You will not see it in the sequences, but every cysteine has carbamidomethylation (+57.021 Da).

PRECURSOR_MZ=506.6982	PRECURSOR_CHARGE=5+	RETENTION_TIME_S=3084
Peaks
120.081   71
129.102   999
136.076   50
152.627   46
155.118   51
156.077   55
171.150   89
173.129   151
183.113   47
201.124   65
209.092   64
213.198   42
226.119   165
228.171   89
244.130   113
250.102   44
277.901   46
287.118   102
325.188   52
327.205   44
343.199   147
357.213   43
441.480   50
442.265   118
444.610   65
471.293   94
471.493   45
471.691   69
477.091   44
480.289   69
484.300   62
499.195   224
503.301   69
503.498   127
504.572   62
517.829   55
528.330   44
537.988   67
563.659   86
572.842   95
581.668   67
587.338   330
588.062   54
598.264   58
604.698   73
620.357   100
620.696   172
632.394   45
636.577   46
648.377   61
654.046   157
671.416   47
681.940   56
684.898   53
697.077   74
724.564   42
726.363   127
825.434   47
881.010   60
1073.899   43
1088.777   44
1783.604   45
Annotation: 287.12 [y2 +HM] | 499.20 [y4 +PD] | 250.10 [y4 2+] | 598.26 [y5 +V] | 726.36 [y6 +K] | 825.43 [y7 +V] | 620.36 [y11 2+] | 563.66 [y15 3+] | 587.34 [y16 3+ +A] | 654.05 [y18 3+ +TV] | 244.13 [b2 +DK] | 343.20 [b3 +V] | 442.27 [b4 +V] | 671.42 [b6 +KT] | 226.12 [b2-H2O] | 325.19 [b3-H2O] | 327.21 [b6-H2O 2+] | 572.84 [b11-H2O 2+] | 503.30 [precursor-NH3 5+] | 503.50 [precursor-NH3 5+ iso1]
Shortlist:
#1 DKVVKTVAAHLKKTGKVKVPDHM - confident, 99%
PTMs: none
Chemical formula: C113H197N33O30S
Calculated monoisotopic mass: 2528.4625 Da
Precursor mass error: -3.1 ppm
Explained intensity: 39%
Cleavages seen: 13 of 22
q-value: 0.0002
Species: Trichoplusia ni
Observed mass: 2528.455 Da
Stretches of unproven order: D1-K2, A9-K12, K13-K16, P20-D21, H22-M23

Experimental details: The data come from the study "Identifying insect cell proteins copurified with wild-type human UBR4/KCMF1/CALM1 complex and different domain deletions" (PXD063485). The specimen is from Trichoplusia ni. Sample details: strain: High Five cells; material: purified recombinant human UBR4/KCMF1/CALM1 complex with copurified insect proteins; extract: HisTrap affinity and size-exclusion purification. The proteins underwent Asp-N digestion. The instrument in this experiment was Orbitrap Exploris 480; ions were fragmented by HCD.